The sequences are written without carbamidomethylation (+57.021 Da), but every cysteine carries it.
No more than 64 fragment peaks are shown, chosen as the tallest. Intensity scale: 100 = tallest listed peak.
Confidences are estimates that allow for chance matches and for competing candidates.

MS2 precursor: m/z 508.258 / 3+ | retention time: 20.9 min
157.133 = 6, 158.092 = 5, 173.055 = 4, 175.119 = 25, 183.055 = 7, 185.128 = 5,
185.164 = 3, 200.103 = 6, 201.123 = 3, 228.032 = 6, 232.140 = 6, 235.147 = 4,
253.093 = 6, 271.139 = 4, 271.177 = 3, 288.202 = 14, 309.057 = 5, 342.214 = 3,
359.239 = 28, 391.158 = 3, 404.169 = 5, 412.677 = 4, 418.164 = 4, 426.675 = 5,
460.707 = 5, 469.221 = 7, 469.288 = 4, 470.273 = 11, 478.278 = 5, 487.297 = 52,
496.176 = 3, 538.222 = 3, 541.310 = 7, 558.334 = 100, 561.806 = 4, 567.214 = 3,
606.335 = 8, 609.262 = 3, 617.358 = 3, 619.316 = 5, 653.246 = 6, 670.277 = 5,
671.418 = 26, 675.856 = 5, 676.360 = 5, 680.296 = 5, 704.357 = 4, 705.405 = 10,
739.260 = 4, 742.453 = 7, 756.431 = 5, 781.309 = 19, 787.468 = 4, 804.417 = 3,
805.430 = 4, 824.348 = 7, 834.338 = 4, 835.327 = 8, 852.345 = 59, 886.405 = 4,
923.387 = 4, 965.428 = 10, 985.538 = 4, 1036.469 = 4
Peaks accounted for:
* 175.119 = y1
* 288.202 = y2
* 359.239 = y3
* 487.297 = y4
* 558.334 = y5
* 671.418 = y6
* 742.453 = y7
* 985.538 = y9
* 561.806 = y10++
* 619.316 = y11++
* 675.856 = y12++
* 173.055 = b2
* 538.222 = b5
* 653.246 = b6
* 781.309 = b7
* 391.158 = b7++
* 852.345 = b8
* 426.675 = b8++
* 965.428 = b9
* 1036.469 = b10
* 158.092 = y1-NH3
* 271.177 = y2-NH3
* 342.214 = y3-NH3
* 469.288 = y4-H2O
* 470.273 = y4-NH3
* 541.310 = y5-NH3
* 834.338 = b8-H2O
* 835.327 = b8-NH3
* 418.164 = b8-NH3++
* 824.348 = a8
* 157.133 = AL-CO internal
* 185.128 = AL internal
* 200.103 = QA internal
* 253.093 = DH internal
* 271.139 = AQA internal
* 496.176 = DHDQ internal
* 676.360 = y12++ isotope
ID: GDIDHDQALAQAIR (firm)
Chemical formula: C63H103N21O23 | Organism: Homo sapiens | Observed mass: 1521.752 Da | Stretches of unproven order: G1-D2

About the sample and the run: The sample derives from Homo sapiens. Sample details: run type: fraction series; strain: Jurkat; material: cell lysate; extract: ubiquitinated peptides (COFRADIC enrichment); method: Q Exactive. Tandem mass spectra were obtained by HCD.